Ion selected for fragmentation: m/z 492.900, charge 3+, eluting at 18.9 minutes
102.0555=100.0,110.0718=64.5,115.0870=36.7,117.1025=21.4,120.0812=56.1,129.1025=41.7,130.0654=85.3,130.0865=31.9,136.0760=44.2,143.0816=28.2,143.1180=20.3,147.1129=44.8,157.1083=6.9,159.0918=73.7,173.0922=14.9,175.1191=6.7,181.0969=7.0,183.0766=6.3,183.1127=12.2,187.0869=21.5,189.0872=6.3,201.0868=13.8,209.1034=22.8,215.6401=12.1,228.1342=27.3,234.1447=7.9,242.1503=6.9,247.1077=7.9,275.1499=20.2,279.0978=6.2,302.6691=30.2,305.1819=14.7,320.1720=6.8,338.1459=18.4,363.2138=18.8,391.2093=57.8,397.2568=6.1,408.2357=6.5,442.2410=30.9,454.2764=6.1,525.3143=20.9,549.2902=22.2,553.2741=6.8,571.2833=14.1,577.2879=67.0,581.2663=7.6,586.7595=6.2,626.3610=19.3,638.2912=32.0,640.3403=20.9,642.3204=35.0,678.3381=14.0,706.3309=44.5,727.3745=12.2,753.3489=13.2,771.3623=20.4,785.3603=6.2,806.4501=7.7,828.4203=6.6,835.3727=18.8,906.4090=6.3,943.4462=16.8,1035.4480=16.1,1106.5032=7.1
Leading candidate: RYAWEEAEHASK
Estimated confidence: very strong, 99%
Alternative assignments: nothing close
Modified residues: none
Molecular formula: C65H93N19O21
Explained intensity: 60%
Backbone bonds with an ion: 10 of 11
Neutral mass: 1475.678 Da
Order not shown by the fragments: R1-Y2
Ion assignments: 102.0555 imm. E, 110.0718 imm. H, 129.1025 y1-H2O, 130.0865 y1-NH3, 136.0760 imm. Y, 147.1129 y1, 159.0918 imm. W, 173.0922 internal-EA-CO, 183.0766 internal-EA-H2O, 201.0868 internal-EA, 209.1034 internal-HA, 234.1447 y2, 305.1819 y3, 320.1720 b2, 338.1459 internal-AEH, 363.2138 a3, 391.2093 b3, 442.2410 y4, 549.2902 a4, 553.2741 y5-H2O, 571.2833 y5, 577.2879 b4, 586.7595 b9^2, 642.3204 y6, 678.3381 a5, 706.3309 b5, 753.3489 y7-H2O, 771.3623 y7, 835.3727 b6, 906.4090 b7, 1035.4480 b8

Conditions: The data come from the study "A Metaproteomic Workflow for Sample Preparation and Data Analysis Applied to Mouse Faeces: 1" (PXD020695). The sample: organism: mouse gut metagenome; material: faeces. Enzyme used for proteolysis: trypsin. Instrument: Q Exactive HF, HCD.